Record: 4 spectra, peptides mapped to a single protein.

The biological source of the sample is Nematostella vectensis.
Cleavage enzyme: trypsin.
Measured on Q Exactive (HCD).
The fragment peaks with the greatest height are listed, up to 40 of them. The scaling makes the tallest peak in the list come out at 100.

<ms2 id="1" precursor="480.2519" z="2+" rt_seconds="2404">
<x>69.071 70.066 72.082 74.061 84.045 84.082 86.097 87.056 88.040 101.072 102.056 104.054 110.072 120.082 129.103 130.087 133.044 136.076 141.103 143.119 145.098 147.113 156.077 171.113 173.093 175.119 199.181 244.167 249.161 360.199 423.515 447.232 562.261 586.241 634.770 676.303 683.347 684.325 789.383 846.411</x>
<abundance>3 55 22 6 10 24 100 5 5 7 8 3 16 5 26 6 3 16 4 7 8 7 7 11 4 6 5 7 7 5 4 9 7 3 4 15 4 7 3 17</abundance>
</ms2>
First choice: IGLNDSGGAR (prob. 99%)
Ion assignments:
mz,ion
86.097,immonium L/I
846.411,y9
676.303,y7
171.113,b2
447.232,y5
562.261,y6
143.119,a2
175.119,y1
87.056,immonium N
360.199,y4
88.040,immonium D
789.383,y8

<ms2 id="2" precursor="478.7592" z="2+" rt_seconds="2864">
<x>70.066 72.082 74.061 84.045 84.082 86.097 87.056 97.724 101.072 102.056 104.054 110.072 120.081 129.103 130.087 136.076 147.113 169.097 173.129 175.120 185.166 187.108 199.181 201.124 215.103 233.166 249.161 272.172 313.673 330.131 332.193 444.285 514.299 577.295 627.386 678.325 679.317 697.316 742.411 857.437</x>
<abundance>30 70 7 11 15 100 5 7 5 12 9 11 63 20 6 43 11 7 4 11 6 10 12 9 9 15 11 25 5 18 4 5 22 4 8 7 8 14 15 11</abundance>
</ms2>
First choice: VDDIIEPR (prob. 99%)
Ion assignments:
mz,ion
86.097,immonium L/I
72.082,immonium V
70.066,immonium P
272.172,y2
514.299,y4
330.131,b3
742.411,y6
102.056,immonium E
84.045,immonium E-H2O
857.437,y7
175.120,y1
187.108,a2
215.103,b2
627.386,y5

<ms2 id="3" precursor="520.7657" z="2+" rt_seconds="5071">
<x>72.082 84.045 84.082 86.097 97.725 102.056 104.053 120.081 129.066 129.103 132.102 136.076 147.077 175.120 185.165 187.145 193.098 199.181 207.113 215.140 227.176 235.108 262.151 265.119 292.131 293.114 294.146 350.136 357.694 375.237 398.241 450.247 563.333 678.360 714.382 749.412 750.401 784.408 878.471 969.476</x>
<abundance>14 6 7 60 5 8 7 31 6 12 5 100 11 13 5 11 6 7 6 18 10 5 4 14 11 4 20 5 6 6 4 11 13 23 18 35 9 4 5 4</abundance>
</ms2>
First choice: AGYADIFQR (prob. 99%)
Ion assignments:
mz,ion
136.076,immonium Y
86.097,immonium L/I
120.081,immonium F
678.360,y5
563.333,y4
175.120,y1
450.247,y3
292.131,b3
84.045,immonium Q-NH3
207.113,int. YA-CO
129.066,b2
235.108,int. YA
350.136,int. YAD
969.476,y8

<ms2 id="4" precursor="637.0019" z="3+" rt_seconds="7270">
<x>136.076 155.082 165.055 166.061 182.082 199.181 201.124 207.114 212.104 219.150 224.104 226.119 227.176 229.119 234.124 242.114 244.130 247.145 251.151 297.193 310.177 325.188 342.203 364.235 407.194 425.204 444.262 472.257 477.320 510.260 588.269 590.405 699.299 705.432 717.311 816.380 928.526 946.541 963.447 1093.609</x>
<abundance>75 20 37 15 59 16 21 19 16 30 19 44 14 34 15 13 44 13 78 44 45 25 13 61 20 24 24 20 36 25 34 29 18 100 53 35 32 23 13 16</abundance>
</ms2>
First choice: LHLLLDPGSFVEYDKY (prob. 99%)
Ion assignments:
mz,ion
705.432,b6
251.151,b2
136.076,immonium Y
364.235,b3
182.082,y1
717.311,y5
310.177,y2
244.130,int. DK
477.320,b4
816.380,y6
229.119,int. LD
588.269,y4
928.526,b9-H2O
219.150,int. FV-CO
590.405,b5
425.204,y3
946.541,b9
201.124,int. LD-CO
407.194,y3-H2O
155.082,int. PG
224.104,int. PGS-H2O
699.299,y5-H2O
1093.609,b10
199.181,int. LL-CO
227.176,int. LL
342.203,int. LLD
247.145,int. FV
963.447,y7
242.114,int. PGS

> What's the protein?
Propionyl-CoA carboxylase beta chain, mitochondrial (NEMVEDRAFT_v1g188859, A7SED5).

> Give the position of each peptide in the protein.
LHLLLDPGSFVEYDKY (80-95), IGLNDSGGAR (164-173), AGYADIFQR (182-190), VDDIIEPR (510-517).

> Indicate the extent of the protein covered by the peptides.
Coverage 8% (43/547 residues).